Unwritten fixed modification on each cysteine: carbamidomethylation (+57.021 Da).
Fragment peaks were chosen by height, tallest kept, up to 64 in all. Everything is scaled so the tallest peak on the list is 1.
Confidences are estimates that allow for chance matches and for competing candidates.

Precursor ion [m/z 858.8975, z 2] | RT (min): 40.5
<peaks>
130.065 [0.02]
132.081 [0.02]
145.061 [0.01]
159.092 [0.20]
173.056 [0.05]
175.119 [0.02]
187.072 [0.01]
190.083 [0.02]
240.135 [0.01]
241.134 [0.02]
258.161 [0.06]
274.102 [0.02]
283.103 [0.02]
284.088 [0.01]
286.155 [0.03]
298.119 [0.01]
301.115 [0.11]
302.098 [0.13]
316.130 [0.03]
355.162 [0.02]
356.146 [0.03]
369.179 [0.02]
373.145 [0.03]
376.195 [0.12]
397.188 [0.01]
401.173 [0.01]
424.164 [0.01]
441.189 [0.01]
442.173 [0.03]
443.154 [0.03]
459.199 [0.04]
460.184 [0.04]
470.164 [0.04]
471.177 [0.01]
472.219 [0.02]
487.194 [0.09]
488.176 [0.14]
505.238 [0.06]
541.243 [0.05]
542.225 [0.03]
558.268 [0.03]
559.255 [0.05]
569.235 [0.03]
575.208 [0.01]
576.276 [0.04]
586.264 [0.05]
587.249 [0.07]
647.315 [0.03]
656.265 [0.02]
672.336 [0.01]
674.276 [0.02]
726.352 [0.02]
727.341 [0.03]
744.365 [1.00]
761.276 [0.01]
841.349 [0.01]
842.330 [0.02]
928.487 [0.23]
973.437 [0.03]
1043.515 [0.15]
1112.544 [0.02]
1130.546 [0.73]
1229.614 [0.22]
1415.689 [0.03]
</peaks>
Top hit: DGQ[Deamidated]WVSDALPAAEGGSR (98%)
Modified residues: deamidation on Q3 | Monoisotopic mass: 1715.7751 Da | Explained intensity: 84% | Cleavages seen: 12 of 16 | Protein match: Chromodomain-helicase-DNA-binding protein 1-like (CHD1L, Q86WJ1) | Species: Homo sapiens | Neutral mass: 1715.780 Da
Annotated peaks: y(1) +R at 175.12, y(4) +GGS at 376.20, y(5) +E at 505.24, y(6) +A at 576.28, y(7) +A at 647.32, y(8) +P at 744.37, y(10) +AL at 928.49, y(11) +D at 1043.52, y(12) +S at 1130.55, y(13) +V at 1229.61, y(14) +W at 1415.69, b(2) +DG at 173.06, b(3) +Q[Deamidated] at 302.10, b(4) +W at 488.18, b(5) +V at 587.25, b(6) +S at 674.28, b(9) +DAL at 973.44, y(6)-H2O at 558.27, y(8)-H2O at 726.35, y(8)-NH3 at 727.34, y(12)-H2O at 1112.54, b(3)-H2O at 284.09, b(4)-H2O at 470.16, b(5)-H2O at 569.24, b(6)-H2O at 656.27, b(8)-H2O at 842.33, a(2) at 145.06, a(3) at 274.10, a(4) at 460.18, a(5) at 559.26, internal GQ[Deamidated] at 187.07, internal PAA at 240.14, internal WV-CO at 258.16, internal WV at 286.16, internal Q[Deamidated]W at 316.13, internal PAAE at 369.18, internal GQ[Deamidated]WV at 472.22, Imm-W at 159.09

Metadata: The sample under study is from Homo sapiens. Enzyme: trypsin. Fragmented using HCD.